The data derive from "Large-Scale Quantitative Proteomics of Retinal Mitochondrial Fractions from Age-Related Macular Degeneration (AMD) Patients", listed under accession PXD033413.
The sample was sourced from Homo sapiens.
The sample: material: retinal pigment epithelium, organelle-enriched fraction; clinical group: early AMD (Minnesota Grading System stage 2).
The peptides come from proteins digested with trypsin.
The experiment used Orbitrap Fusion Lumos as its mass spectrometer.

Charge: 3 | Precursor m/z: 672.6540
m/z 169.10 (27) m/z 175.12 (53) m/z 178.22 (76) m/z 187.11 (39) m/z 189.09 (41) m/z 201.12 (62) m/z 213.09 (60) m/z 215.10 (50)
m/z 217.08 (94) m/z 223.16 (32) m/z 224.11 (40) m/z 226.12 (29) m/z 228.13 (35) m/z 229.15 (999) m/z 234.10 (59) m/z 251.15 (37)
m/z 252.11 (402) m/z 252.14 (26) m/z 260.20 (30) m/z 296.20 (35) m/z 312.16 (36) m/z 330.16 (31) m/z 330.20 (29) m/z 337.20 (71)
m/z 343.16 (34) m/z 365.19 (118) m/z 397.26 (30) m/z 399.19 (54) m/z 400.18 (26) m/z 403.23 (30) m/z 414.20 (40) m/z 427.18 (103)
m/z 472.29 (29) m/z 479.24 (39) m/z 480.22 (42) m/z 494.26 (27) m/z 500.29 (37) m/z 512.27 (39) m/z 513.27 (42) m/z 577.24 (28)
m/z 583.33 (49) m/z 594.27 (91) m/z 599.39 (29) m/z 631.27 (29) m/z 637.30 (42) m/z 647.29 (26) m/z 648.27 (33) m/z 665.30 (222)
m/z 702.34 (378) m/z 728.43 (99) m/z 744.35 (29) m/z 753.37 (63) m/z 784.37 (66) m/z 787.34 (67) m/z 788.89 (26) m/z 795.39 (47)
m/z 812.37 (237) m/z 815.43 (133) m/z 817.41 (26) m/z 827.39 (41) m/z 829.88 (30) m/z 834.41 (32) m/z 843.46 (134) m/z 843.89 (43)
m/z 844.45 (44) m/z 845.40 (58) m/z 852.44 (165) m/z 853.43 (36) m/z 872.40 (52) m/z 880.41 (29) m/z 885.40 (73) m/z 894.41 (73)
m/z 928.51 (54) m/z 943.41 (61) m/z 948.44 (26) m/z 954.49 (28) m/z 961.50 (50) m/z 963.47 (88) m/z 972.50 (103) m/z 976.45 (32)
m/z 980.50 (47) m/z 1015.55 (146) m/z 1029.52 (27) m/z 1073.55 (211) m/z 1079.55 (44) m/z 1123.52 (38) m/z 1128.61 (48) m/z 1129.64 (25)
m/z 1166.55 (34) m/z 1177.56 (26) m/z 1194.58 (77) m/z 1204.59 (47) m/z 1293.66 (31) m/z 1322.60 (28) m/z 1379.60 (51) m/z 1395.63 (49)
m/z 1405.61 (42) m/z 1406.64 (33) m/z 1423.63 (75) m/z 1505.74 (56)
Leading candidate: GGHINDAFMTEDERLTPL, very high, 99%
Error: -0.8 ppm
Share of listed intensity explained: 52%
Bond coverage: 14 of 17
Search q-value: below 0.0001
Organism: Homo sapiens
Observed mass: 2014.940 Da
Ions assigned:
- 229.15: y2
- 252.11: b3
- 812.37: b8
- 665.30: b7
- 1073.55: y9
- 843.46: y7
- 365.19: b4
- 972.50: y8
- 728.43: y6
- 594.27: b6
- 894.41: b16^2
- 885.40: b16-H2O^2
- 337.20: a4
- 787.34: b14^2
- 784.37: a8
- 943.41: b9
- 234.10: b3-H2O
- 1204.59: y10
- 843.89: b15^2
- 480.22: internal-HIND
- 637.30: a7
- 414.20: internal-INDA
- 224.11: a3
- 479.24: b5
- 251.15: internal-HI
- 500.29: internal-ERLT
- 228.13: internal-IN
- 343.16: internal-IND
- 648.27: b7-NH3
- 223.16: internal-HI-CO
- 330.20: y3
- 599.39: y5
- 577.24: b6-NH3
- 954.49: y8-H2O
- 647.29: b7-H2O
Another precursor seems to contribute: VDINAPDVDVQGPDWHLK (3+), giving b2 215.10, y2 260.20, y3 397.26, b5 513.27, y4 583.33, y7 852.44, y8 980.50, y11 1293.66, y13 1505.74